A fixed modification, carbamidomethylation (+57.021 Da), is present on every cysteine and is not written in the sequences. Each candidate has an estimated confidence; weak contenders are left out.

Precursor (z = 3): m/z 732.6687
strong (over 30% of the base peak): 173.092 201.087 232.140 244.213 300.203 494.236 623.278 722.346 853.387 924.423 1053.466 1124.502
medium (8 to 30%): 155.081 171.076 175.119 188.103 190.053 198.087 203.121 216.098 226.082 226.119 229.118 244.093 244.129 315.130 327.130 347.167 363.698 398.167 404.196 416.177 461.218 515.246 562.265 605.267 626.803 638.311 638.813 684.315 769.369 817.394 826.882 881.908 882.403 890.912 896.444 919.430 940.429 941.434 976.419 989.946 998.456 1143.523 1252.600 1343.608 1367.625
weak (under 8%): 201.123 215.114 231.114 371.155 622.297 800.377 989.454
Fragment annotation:
| m/z | ion |
|---|---|
| 175.119 | y1 +R |
| 232.140 | y2 +G |
| 347.167 | y3 +N[Deamidated] |
| 494.236 | y4 +F |
| 623.278 | y5 +E |
| 722.346 | y6 +V |
| 853.387 | y7 +M |
| 924.423 | y8 +A |
| 1053.466 | y9 +E |
| 1124.502 | y10 +A |
| 1252.600 | y11 +K |
| 626.803 | y11^2 |
| 1367.625 | y12 +D |
| 684.315 | y12^2 |
| 769.369 | y14^2 +GI |
| 826.882 | y15^2 +D |
| 890.912 | y16^2 +Q |
| 941.434 | y17^2 +T |
| 998.456 | y18^2 +N |
| 201.087 | b2 +AE |
| 315.130 | b3 +N |
| 416.177 | b4 +T |
| 1143.523 | b11 |
| 1343.608 | b13 +EA |
| 215.114 | y2-NH3 |
| 605.267 | y5-H2O |
| 881.908 | y16-H2O^2 |
| 882.403 | y16-NH3^2 |
| 989.454 | y18-H2O^2 |
| 989.946 | y18-NH3^2 |
| 398.167 | b4-H2O |
| 173.092 | a2 |
| 188.103 | int NT-CO |
| 198.087 | int NT-H2O |
| 201.123 | int ID-CO |
| 203.121 | int MV-CO |
| 216.098 | int NT |
| 226.082 | int EN-H2O |
| 229.118 | int ID |
| 231.114 | int MV |
| 244.093 | int EN |
| 244.129 | int DK |
Ranked matches:
  AENTQDGIDKAEAMVEFN[Deamidated]GR (confidence 0.99)
Modifications: deamidation on N18
Calculated mass: 2194.9801 Da
Share of listed intensity explained: 78%
Cleavages seen: 17 of 19
Observed mass: 2194.984 Da

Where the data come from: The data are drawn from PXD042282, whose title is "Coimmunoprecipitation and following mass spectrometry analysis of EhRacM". Sample source (organism): Entamoeba histolytica HM-1:IMSS. Sample details: strain: HM-1:IMSS; material: trophozoites; genotype: empty vector (pEhEx-HA mock); treatment: DSP crosslinking; medium: BIS medium; extract: anti-HA co-immunoprecipitation eluate. The protease used was trypsin. The instrument used was Orbitrap Fusion Lumos.